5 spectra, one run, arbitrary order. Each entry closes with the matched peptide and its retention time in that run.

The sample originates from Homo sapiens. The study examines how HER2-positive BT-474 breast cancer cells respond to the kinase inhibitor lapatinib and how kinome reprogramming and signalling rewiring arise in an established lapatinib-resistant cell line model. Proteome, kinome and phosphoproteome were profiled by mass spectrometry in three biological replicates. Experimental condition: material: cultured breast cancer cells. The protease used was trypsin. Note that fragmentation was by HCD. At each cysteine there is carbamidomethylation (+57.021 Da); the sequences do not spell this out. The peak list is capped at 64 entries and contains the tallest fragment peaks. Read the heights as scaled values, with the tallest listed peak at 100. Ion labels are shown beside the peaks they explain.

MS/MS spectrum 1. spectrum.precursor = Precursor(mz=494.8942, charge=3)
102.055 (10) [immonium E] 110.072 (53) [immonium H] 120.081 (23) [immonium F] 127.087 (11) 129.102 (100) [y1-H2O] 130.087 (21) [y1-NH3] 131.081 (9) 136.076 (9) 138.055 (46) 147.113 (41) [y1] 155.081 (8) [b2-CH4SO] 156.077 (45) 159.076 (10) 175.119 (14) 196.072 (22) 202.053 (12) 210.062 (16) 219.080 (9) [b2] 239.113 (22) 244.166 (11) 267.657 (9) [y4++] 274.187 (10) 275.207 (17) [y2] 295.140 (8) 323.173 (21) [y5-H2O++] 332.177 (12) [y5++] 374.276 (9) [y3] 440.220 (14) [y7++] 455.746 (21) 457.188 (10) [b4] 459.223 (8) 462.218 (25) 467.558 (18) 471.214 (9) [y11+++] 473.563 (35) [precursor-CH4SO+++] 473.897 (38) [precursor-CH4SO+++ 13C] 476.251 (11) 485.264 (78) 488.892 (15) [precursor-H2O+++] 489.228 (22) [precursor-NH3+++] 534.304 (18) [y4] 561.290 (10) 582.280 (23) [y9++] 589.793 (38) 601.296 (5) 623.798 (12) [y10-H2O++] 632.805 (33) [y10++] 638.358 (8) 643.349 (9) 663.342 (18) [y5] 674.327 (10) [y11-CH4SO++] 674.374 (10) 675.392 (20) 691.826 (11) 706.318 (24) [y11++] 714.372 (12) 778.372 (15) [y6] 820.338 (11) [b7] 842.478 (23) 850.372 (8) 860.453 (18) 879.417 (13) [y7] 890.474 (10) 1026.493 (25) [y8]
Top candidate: AM[+15.9949]THFTDECVKK, probability 99%
Eluted at 26.0 min

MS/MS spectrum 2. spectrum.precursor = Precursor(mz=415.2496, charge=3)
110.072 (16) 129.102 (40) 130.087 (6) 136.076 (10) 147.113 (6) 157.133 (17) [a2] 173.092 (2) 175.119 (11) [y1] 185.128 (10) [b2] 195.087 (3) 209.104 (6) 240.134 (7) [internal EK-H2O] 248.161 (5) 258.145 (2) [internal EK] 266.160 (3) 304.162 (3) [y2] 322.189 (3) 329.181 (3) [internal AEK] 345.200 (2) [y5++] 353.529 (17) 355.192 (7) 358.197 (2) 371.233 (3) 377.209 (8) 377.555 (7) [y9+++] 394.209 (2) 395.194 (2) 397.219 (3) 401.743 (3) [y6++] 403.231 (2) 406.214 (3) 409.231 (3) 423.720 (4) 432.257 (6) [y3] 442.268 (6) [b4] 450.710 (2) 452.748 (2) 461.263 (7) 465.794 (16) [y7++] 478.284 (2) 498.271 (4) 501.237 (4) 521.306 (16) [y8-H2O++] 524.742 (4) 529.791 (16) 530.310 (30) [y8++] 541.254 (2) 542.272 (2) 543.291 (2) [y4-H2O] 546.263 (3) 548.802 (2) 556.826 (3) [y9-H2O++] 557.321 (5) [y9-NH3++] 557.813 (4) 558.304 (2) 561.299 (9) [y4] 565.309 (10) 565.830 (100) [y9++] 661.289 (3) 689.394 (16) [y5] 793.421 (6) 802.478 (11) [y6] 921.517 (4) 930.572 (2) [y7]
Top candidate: IAEKIKEKER, probability 99%
Eluted at 18.6 min

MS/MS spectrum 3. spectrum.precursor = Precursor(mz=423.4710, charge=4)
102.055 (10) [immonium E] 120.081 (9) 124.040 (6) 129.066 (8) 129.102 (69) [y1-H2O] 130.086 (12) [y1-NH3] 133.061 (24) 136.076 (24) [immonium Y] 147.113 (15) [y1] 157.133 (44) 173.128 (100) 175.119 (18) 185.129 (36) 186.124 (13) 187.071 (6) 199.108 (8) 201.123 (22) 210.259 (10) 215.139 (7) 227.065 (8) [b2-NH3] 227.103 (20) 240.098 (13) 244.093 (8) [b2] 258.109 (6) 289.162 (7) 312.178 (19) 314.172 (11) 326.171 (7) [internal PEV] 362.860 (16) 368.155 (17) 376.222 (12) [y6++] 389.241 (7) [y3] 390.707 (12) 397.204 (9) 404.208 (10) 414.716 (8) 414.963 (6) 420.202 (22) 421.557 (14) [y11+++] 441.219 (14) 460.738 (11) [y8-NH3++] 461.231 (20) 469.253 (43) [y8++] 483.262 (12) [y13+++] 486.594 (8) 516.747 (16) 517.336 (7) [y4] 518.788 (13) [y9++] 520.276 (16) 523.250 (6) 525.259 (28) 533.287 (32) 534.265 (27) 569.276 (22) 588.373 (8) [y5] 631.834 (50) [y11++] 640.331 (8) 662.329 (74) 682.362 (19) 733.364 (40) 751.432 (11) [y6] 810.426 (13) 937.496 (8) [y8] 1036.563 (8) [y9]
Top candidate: DQGKPEVGEYAKLEK, probability 99%
Eluted at 46.1 min

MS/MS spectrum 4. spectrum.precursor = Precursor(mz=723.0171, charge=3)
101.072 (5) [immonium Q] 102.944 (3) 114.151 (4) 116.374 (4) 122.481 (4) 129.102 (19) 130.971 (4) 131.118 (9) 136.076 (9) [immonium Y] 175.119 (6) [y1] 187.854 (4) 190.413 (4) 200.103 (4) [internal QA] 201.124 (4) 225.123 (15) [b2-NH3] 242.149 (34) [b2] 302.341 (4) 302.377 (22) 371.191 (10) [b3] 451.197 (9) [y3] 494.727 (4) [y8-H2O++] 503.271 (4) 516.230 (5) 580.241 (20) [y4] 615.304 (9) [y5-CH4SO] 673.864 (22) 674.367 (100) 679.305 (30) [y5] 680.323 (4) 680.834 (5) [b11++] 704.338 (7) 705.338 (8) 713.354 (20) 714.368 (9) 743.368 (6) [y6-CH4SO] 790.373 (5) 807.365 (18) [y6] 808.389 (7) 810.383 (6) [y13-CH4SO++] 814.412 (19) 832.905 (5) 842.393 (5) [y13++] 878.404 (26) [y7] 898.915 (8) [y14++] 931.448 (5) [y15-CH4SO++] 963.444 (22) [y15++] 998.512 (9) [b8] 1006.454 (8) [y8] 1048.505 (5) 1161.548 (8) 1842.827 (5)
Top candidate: LQEIKEQEYQAQVEEM[+15.9949]R, probability 99%
Eluted at 52.2 min

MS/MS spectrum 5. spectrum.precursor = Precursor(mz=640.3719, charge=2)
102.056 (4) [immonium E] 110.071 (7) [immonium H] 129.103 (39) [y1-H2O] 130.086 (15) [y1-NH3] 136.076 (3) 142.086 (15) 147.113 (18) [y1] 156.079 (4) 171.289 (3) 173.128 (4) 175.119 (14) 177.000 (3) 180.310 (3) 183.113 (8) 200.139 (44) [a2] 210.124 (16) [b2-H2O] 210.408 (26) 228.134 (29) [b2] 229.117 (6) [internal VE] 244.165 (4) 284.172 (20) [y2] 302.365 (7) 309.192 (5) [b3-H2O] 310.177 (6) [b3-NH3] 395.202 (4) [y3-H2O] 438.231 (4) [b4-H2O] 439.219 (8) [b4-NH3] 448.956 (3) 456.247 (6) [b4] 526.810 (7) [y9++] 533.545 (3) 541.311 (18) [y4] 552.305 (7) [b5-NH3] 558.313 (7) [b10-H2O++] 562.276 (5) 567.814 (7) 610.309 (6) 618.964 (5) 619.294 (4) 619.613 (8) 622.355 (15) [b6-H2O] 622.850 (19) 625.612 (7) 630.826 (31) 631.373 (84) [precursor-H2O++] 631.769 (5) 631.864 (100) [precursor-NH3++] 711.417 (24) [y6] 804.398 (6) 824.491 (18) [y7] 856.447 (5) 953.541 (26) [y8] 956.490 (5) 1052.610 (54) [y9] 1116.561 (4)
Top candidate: QVVELAVKEHK, probability 99%
Eluted at 38.6 min